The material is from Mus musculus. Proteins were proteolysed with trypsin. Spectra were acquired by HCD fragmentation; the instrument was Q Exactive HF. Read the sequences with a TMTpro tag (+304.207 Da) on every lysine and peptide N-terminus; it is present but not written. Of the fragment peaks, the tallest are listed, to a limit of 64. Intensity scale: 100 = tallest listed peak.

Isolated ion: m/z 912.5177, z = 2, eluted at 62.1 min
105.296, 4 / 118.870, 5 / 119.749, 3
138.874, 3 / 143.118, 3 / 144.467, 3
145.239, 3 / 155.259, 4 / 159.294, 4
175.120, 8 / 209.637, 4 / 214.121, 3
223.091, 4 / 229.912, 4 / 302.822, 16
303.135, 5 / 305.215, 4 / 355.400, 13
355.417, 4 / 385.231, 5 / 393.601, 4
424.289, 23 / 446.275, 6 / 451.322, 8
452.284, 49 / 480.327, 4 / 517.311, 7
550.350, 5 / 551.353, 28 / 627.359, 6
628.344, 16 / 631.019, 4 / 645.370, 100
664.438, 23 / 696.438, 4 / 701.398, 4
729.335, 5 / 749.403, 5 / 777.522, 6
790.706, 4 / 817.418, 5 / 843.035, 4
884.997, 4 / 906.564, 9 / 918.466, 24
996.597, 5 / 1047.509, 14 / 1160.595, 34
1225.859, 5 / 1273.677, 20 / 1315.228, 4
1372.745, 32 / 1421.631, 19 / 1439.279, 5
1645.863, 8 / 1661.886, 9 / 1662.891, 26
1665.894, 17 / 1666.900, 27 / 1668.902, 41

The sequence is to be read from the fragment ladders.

Charge 2+ and m/z 912.5177 put the neutral mass of the precursor at 1823.021 Da.

y series, read from the C-terminus, starting from water plus a proton (19.018):
y1 175.120: +156.102 = R
y? 446.275: +271.155 = a stretch that the mass alone does not identify
y? 517.311: +71.036 = A
y? 645.370: +128.059 = Q
y? 817.418: +172.048 = a gap that may be D + G (this step gives no order)
y? 918.466: +101.048 = T
y? 1047.509: +129.043 = E
y? 1160.595: +113.086 = L/I
y? 1273.677: +113.082 = L/I
y? 1372.745: +99.068 = V
Step from the last y ion to MH+: 451.28 = F with the terminal +304.21

b series (read from the N-terminus; start 1.007, a proton):
b1 452.284: +451.277 = F with the terminal +304.21
b2 551.353: +99.069 = V
b3 664.438: +113.085 = L/I
b4 777.522: +113.084 = L/I
b5 906.564: +129.042 = E

The steps fix FVLLET[172.048]QA[271.155]R, where a mass stands for residues that they leave open. Each L may be isoleucine.

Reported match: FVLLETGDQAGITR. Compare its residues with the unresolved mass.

Gap 172.048 -> GD (172.048)
Gap 271.155 -> GIT (271.153)
Peptide mass: 1823.011 Da (calculated).

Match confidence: 99%
Peaks accounted for:
y6: 645.370
b1: 452.284
y11: 1160.595
y13: 1372.745
b2: 551.353
y9: 918.466
a1: 424.289
b3: 664.438
y12: 1273.677
y6-NH3: 628.344
y10: 1047.509
b5: 906.564
y1: 175.120
y5: 517.311
y6-H2O: 627.359
b4: 777.522
y4: 446.275
y8: 817.418
whole tag: 305.215